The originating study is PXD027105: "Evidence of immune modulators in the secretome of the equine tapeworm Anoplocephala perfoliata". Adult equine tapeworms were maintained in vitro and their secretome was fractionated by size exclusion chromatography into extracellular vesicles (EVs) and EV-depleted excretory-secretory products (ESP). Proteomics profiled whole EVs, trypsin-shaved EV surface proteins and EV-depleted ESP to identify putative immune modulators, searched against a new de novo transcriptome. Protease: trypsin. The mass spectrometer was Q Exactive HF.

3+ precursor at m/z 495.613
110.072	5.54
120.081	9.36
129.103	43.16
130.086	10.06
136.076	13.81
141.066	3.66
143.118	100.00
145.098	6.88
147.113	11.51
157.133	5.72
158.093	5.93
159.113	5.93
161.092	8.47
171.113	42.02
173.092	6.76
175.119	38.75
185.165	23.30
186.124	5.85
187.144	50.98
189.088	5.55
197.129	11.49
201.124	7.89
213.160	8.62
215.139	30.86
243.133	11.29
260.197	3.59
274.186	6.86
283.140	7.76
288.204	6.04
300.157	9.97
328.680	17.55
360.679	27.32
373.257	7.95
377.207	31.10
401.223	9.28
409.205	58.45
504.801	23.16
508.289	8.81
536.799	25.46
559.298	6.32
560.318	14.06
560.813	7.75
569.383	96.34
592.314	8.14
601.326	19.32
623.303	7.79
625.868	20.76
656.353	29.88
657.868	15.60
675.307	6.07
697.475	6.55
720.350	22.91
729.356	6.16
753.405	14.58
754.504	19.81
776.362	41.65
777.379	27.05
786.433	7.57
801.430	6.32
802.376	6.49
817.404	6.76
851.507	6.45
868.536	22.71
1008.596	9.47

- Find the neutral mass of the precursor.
  Result 1483.817 Da; calc: (m/z − 1.00728) × 3.

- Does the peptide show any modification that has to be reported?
  Yes, the following: oxidation on M6.

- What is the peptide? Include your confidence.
  - AVLEGM[+15.9949]NGKPVVVR (confidence 0.99)

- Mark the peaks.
  143.118 a2, 158.093 y1-NH3, 171.113 b2, 175.119 y1, 274.186 y2, 300.157 internal LEG, 373.257 y3, 504.801 y10-CH4SO^2+, 508.289 y9^2+, 536.799 y10^2+, 569.383 y5, 592.314 y11-H2O^2+, 601.326 y11^2+, 625.868 y12-CH4SO^2+, 657.868 y12^2+, 697.475 y6, 754.504 y7, 851.507 y8-NH3, 868.536 y8, 1008.596 y10-CH4SO

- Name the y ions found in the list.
  y1, y2, y3, y5, y6, y7, y8, y9, y10, y11 and y12.

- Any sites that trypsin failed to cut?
  Count: 0.

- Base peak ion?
  The ion observed at m/z 143.118 is a2. It represents the first 2 residues (AV), charge 1+, minus CO.

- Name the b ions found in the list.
  b2.